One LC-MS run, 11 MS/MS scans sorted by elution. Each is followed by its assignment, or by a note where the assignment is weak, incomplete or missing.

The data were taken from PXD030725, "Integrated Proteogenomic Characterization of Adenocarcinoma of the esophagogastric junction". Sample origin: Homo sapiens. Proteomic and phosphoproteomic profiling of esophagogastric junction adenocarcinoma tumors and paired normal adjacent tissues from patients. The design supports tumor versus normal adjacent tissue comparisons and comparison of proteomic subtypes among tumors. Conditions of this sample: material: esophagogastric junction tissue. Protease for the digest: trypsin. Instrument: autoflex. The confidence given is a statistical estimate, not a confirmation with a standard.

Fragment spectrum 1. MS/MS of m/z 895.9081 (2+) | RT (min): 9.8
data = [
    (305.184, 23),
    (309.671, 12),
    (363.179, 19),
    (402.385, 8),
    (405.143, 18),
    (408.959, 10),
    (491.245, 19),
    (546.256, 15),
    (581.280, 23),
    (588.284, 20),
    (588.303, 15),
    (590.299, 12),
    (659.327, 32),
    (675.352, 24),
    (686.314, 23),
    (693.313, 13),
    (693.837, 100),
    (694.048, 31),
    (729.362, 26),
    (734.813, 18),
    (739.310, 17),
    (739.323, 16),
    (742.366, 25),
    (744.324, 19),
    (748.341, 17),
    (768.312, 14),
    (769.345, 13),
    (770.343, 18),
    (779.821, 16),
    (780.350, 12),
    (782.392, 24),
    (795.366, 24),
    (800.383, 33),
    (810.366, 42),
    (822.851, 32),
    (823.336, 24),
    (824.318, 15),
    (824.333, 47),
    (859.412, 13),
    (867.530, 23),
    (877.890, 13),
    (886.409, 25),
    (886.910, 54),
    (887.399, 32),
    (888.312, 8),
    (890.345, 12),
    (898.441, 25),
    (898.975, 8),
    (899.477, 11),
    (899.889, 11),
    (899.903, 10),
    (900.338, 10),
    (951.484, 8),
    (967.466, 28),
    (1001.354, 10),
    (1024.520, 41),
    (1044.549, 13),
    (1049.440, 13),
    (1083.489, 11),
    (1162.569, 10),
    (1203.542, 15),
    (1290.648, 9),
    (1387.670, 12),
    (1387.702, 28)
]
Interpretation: no peptide assigned

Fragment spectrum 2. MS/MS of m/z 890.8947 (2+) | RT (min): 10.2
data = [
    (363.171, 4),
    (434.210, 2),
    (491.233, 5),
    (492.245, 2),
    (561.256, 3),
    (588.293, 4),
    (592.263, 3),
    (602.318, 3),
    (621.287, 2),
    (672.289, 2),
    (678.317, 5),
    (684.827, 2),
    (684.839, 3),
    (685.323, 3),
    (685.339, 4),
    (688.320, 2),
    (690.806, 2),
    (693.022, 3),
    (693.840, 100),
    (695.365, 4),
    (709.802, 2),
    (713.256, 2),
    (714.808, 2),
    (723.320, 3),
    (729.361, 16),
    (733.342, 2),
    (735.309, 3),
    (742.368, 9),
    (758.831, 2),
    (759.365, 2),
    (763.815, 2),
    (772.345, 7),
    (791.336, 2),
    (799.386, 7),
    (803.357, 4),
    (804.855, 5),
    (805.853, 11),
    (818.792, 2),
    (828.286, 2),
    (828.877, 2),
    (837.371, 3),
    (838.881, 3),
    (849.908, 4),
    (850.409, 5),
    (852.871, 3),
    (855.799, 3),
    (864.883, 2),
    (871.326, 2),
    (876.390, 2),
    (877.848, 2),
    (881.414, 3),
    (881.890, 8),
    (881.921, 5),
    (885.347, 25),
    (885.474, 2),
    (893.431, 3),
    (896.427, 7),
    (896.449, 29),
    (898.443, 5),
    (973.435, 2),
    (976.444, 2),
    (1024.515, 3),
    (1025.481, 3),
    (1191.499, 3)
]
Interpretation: ATC[Trioxidation]APQHGAPGPGPADASK (weak)
Ions assigned: 434.210 -> int. APQH, 491.233 -> int. PQHGA, 588.293 -> y6+, 672.289 -> b15-H2O++, 684.839 -> y15-H2O++, 685.323 -> y15-NH3++, 685.339 -> y15-H2O++ iso1, 693.840 -> y15++, 729.361 -> y16++, 742.368 -> y8+, 799.386 -> y9+, 804.855 -> y17++, 881.890 -> prec-H2O++, 885.347 -> b9+, 896.449 -> y10+, 1024.515 -> y12+

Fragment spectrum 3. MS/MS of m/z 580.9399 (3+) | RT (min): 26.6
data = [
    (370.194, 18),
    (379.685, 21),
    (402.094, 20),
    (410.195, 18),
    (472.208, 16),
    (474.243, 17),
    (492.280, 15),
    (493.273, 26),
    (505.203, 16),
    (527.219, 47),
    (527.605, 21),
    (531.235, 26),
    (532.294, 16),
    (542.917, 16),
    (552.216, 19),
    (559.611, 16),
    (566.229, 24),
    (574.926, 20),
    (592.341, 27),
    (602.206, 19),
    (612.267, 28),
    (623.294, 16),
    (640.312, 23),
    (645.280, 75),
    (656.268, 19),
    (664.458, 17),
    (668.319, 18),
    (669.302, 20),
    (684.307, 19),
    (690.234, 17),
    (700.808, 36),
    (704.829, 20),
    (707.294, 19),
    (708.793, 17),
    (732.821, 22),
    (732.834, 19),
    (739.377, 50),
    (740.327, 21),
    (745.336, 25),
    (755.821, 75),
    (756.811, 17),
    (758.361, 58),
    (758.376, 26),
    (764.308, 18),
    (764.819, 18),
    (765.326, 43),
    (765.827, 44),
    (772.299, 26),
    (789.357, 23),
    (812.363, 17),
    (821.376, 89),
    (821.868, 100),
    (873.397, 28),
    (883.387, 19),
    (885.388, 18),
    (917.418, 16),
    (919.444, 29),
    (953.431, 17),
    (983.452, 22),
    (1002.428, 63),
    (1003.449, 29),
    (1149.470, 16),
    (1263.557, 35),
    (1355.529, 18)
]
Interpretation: VIEHIM[Oxidation]EDLD[Dehydrated]TNADK (weak); VIEHIM[Oxidation]EDLDT[Dehydrated]NADK (very weak); VIEHIM[Oxidation]EDLDTNAD[Dehydrated]K (very weak)
The site of the modification is ambiguous.
Protein's organism: Homo sapiens
Ions assigned, taking the likeliest candidate: 370.194 -> b6++, 379.685 -> y7++, 493.273 -> int. IEHI, 531.235 -> y5-NH3+, 566.229 -> y10-H2O++, 592.341 -> b5+, 645.280 -> y6+, 704.829 -> b12++, 732.834 -> y13-CH4SO++, 739.377 -> b6+, 755.821 -> y13-H2O++, 758.361 -> y7+, 764.819 -> y13++, 789.357 -> b14-NH3++, 812.363 -> y14-H2O++, 821.376 -> y14++, 873.397 -> y8+, 919.444 -> b8-CH4SO+, 983.452 -> b8+, 1002.428 -> y9+, 1149.470 -> y10+

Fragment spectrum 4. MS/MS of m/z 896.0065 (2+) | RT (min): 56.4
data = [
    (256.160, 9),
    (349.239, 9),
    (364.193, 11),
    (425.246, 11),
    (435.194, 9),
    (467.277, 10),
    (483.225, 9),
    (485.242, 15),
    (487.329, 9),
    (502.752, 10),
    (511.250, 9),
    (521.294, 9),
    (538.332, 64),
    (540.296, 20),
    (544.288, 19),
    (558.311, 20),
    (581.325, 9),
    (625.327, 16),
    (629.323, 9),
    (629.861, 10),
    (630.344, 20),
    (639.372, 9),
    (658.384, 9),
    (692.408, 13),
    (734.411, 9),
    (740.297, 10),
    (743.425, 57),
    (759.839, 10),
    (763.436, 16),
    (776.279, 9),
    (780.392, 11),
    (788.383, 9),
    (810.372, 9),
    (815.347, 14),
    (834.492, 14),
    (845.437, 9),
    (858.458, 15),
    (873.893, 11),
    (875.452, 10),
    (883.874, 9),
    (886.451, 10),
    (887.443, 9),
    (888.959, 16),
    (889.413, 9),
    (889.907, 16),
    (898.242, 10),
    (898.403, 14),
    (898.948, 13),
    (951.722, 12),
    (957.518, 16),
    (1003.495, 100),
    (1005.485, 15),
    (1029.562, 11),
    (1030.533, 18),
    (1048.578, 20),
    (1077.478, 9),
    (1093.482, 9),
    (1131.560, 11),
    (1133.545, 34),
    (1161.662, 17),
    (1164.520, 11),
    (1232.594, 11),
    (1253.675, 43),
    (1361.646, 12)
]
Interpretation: no peptide assigned

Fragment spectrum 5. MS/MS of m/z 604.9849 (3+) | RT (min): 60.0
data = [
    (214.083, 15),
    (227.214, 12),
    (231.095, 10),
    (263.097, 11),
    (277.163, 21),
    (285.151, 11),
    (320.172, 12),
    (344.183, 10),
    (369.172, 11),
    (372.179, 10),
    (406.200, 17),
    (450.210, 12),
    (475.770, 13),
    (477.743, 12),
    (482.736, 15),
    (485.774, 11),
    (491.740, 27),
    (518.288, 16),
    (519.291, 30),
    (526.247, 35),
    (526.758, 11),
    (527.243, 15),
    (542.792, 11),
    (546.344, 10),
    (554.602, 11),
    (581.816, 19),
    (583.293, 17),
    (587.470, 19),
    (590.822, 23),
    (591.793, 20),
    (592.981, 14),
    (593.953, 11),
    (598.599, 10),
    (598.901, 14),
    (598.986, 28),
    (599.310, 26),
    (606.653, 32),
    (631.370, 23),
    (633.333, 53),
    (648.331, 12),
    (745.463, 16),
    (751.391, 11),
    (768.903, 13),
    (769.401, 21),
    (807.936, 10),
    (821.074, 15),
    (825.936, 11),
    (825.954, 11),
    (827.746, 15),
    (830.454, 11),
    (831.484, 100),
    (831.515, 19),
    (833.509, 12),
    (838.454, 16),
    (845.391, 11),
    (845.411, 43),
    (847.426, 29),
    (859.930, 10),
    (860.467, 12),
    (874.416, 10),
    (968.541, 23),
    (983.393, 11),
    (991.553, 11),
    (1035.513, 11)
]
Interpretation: [Delta:H(2)C(2)]-HLEINPDHSIIETLR (weak)
Ions assigned: 231.095 -> int. ET, 277.163 -> b2+, 406.200 -> b3+, 475.770 -> y8-H2O++, 482.736 -> b8-H2O++, 491.740 -> b8++, 518.288 -> y4+, 519.291 -> b4+, 526.247 -> b9-H2O++, 581.816 -> y10-H2O++, 583.293 -> b10-NH3++, 590.822 -> y10++, 591.793 -> b10++, 598.986 -> prec-H2O+++, 599.310 -> prec-NH3+++, 631.370 -> y5+, 633.333 -> b5+, 648.331 -> b11++, 768.903 -> y13++, 769.401 -> y13++ iso1, 831.484 -> y7+, 845.411 -> b7+, 968.541 -> y8+

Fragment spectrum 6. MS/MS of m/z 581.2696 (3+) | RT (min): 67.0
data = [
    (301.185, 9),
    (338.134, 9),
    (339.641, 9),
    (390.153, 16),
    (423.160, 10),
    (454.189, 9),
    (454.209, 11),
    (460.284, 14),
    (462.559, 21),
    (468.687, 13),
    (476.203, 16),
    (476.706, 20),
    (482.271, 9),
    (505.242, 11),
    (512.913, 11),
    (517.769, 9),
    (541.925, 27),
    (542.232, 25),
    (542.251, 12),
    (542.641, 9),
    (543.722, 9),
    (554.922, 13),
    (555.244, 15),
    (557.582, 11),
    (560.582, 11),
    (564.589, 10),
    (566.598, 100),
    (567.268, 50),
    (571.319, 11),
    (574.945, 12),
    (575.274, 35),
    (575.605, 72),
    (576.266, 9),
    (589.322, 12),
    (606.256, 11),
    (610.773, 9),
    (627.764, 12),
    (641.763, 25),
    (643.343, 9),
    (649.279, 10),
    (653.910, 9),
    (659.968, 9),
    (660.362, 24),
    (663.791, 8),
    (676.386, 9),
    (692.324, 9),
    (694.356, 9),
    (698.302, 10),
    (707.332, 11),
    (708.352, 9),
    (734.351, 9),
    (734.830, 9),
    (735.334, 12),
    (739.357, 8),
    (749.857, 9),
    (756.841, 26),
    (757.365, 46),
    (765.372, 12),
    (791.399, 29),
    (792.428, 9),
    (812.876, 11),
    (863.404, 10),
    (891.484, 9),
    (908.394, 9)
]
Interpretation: TQEQLALEMAELTAR + a calcium ion in place of two protons (+37.947 Da) (site open) (weak)
Ions assigned: 460.284 -> y4+, 571.319 -> y5-H2O+, 575.274 -> prec-H2O+++, 589.322 -> y5+, 643.343 -> y6-NH3+, 660.362 -> y6+, 692.324 -> y12++, 756.841 -> y13++, 791.399 -> y7+

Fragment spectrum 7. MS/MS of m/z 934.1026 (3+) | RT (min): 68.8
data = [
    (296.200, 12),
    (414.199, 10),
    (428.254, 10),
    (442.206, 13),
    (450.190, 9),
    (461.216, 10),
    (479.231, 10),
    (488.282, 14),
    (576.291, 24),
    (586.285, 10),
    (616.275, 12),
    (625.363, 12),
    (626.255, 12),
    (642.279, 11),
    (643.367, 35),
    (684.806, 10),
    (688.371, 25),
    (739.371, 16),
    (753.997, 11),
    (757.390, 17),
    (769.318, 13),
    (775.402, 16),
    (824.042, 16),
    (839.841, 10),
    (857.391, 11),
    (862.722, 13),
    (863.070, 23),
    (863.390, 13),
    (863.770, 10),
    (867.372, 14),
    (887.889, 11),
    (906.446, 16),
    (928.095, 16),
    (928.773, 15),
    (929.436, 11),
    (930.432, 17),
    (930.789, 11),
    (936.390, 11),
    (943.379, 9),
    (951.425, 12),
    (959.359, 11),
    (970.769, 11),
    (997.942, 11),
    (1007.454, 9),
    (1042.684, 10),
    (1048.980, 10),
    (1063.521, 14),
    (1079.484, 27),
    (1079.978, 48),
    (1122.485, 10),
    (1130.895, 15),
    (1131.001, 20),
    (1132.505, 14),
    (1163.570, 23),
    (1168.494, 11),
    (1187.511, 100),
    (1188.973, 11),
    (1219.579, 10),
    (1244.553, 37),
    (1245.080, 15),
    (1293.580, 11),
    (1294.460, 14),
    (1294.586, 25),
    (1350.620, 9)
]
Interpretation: LTVIDTPGFGDHINN[Deamidated]ENC[Carbamidomethyl]WQPIMK (very weak); LTVIDTPGFGDHIN[Deamidated]NENC[Carbamidomethyl]WQPIMK (very weak); LTVIDTPGFGDHINNEN[Deamidated]C[Carbamidomethyl]WQPIMK (very weak)
The site of the modification is ambiguous.
Ions assigned, taking the likeliest candidate: 296.200 -> b3-H2O+, 488.282 -> y4+, 625.363 -> b6-H2O+, 643.367 -> b6+, 862.722 -> y22+++, 928.095 -> prec-H2O+++, 1079.484 -> y18++, 1079.978 -> y18++ iso1, 1187.511 -> y20++, 1293.580 -> y22++

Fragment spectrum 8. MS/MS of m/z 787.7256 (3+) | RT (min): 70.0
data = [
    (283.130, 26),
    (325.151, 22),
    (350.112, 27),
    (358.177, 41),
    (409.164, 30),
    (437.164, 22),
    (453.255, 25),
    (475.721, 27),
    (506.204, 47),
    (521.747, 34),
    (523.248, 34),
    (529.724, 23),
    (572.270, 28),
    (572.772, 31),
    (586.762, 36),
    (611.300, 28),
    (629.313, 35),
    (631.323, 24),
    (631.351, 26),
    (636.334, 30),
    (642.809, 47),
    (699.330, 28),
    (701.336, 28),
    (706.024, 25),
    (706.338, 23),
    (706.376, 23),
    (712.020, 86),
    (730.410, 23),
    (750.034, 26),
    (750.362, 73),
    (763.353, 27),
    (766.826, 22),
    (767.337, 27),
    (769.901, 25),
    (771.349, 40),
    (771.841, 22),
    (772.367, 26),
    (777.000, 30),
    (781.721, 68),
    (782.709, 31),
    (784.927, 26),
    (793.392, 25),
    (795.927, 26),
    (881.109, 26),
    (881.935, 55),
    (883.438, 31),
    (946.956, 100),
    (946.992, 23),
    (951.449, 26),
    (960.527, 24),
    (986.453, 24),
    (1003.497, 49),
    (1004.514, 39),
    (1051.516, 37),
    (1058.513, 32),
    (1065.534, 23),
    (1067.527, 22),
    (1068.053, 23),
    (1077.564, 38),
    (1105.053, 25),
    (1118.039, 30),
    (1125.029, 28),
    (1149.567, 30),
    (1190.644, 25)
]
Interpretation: IDQLEGDHQLIQEALIFDNK with a sodium ion in place of a proton (+21.982 Da) (unlocalised) (weak)
Ions assigned: 358.177 -> y3-H2O+, 437.164 -> int. LEGD[Cation:Na], 523.248 -> y4+, 529.724 -> b9++, 636.334 -> y5+, 642.809 -> b11++, 750.034 -> y19+++, 771.349 -> b13++, 781.721 -> prec-H2O+++, 784.927 -> y13++, 881.935 -> y15++, 1058.513 -> y18-NH3++, 1077.564 -> y9+, 1190.644 -> y10+

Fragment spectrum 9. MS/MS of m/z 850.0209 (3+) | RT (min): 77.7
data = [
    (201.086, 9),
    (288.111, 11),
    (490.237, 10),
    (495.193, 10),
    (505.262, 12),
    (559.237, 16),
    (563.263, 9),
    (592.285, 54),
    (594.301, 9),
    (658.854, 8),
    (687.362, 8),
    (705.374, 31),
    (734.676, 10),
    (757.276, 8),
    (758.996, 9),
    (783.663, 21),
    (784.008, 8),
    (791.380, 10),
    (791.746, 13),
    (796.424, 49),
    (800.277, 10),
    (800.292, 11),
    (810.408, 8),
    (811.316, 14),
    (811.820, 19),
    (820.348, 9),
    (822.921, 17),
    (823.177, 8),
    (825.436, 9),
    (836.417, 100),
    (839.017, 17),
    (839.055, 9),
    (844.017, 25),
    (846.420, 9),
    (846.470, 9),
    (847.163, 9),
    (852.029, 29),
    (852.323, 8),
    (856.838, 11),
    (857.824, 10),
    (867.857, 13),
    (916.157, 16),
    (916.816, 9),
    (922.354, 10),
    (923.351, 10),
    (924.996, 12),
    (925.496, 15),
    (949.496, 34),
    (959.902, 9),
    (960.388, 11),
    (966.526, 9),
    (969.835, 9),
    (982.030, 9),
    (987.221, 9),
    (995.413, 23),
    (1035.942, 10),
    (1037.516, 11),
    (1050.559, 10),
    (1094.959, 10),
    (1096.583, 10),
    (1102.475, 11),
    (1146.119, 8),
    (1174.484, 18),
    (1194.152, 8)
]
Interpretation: AEGSDVANAVLDGADC[Carbamidomethyl]IM[Oxidation]LSGETAK plus a calcium ion in place of two protons (+37.947 Da), site not determined (weak)
Ions assigned: 201.086 -> b2+, 505.262 -> y5+, 559.237 -> b6+, 563.263 -> y10++, 592.285 -> y6+, 687.362 -> y7-H2O+, 705.374 -> y7+, 844.017 -> prec-H2O+++, 959.902 -> y18++, 995.413 -> y19++, 1035.942 -> y20-H2O++, 1102.475 -> y21++, 1174.484 -> y23++

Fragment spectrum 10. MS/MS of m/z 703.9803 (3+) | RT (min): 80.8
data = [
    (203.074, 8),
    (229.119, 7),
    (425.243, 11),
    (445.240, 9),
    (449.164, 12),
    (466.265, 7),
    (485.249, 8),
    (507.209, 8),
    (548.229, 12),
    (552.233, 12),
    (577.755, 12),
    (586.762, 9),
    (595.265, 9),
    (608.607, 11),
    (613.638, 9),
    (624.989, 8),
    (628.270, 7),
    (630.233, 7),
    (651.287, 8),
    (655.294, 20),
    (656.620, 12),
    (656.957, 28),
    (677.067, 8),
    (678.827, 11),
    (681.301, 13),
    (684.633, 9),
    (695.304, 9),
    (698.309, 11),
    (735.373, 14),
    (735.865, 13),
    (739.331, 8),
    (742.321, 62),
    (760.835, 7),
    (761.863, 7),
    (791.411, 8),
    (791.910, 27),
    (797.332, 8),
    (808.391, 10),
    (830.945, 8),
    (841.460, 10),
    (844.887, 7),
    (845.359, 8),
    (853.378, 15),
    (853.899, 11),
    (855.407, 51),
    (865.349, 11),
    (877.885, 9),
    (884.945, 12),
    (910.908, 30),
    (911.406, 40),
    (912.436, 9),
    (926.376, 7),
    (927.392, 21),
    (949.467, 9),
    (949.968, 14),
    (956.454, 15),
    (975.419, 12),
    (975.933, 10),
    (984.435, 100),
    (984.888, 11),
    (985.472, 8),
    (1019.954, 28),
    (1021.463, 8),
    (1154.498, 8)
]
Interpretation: AAFDDAIAELDTLSEESYK, carrying a sodium ion in place of a proton (+21.982 Da) at an undetermined site (strong)
Protein's organism: Homo sapiens
Ions assigned: 229.119 -> int. LD, 655.294 -> y5+, 698.309 -> prec-NH3+++, 742.321 -> y6+, 797.332 -> b8+, 844.887 -> y15-NH3++, 853.378 -> y15++, 855.407 -> y7+, 910.908 -> y16++, 911.406 -> y16++ iso1, 926.376 -> b9+, 956.454 -> y8+, 975.419 -> y17-H2O++, 975.933 -> y17-NH3++, 984.435 -> y17++, 1019.954 -> y18++, 1021.463 -> b10-H2O+, 1154.498 -> b11+

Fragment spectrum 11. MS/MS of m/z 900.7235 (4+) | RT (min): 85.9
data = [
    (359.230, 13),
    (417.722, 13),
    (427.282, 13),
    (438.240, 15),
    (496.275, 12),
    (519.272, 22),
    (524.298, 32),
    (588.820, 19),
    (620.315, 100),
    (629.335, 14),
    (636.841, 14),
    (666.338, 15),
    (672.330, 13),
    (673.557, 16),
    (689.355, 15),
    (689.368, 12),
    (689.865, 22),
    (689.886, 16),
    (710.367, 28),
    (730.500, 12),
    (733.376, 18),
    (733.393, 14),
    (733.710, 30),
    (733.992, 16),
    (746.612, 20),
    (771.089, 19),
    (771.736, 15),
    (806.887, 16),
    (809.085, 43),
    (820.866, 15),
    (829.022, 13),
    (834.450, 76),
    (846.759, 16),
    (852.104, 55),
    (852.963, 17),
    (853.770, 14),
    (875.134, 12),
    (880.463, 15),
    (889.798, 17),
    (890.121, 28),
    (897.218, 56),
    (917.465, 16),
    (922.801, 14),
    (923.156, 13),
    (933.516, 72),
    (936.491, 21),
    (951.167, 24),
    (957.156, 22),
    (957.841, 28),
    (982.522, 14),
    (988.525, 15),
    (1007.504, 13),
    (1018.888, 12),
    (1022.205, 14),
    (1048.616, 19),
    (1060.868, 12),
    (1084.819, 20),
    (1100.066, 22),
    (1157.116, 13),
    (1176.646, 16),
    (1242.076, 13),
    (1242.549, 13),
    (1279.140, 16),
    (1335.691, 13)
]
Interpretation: no peptide assigned